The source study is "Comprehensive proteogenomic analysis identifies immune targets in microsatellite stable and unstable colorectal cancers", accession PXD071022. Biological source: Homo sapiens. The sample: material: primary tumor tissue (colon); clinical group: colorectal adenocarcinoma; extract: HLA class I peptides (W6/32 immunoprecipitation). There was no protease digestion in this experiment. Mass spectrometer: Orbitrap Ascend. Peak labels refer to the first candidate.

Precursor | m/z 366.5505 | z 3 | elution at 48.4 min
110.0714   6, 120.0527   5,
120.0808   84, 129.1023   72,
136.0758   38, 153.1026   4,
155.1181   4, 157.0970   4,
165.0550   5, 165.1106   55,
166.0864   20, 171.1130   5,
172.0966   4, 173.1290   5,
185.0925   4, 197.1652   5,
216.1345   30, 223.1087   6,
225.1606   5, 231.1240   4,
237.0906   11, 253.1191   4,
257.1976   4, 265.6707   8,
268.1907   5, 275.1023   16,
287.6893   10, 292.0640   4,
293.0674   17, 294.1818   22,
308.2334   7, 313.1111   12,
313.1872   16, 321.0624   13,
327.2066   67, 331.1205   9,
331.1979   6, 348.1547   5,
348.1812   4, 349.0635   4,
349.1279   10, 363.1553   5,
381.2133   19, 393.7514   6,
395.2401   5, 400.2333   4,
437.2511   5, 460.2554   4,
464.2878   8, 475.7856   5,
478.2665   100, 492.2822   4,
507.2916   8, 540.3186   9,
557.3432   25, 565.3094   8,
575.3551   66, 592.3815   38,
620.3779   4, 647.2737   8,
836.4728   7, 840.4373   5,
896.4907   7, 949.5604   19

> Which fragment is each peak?
166.09 is y1+, 294.18 is y2+, 381.21 is y3+, 478.27 is y4+, 257.20 is b2+, 129.10 is b2++, 507.29 is b4+, 620.38 is b5+, 460.26 is y4-H2O+, 231.12 is y4-NH3++, 592.38 is a5+, 313.19 is PSK internal, 492.28 is KYSL internal, 120.08 is imm(F), 136.08 is imm(Y)

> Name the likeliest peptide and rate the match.
* KKYSLPSKF [99%]

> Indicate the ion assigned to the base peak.
m/z 478.2665 is assigned as y4+, that is, the last 4 residues (PSKF), charge 1+.

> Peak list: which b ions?
b2, b4 and b5.

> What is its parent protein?
Tyrosine-protein kinase BAZ1B (BAZ1B, Q9UIG0), residues 280 to 288.

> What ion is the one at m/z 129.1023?
The ion b2++ gives the peak at m/z 129.1023; it corresponds to the first 2 residues (KK), charge 2+.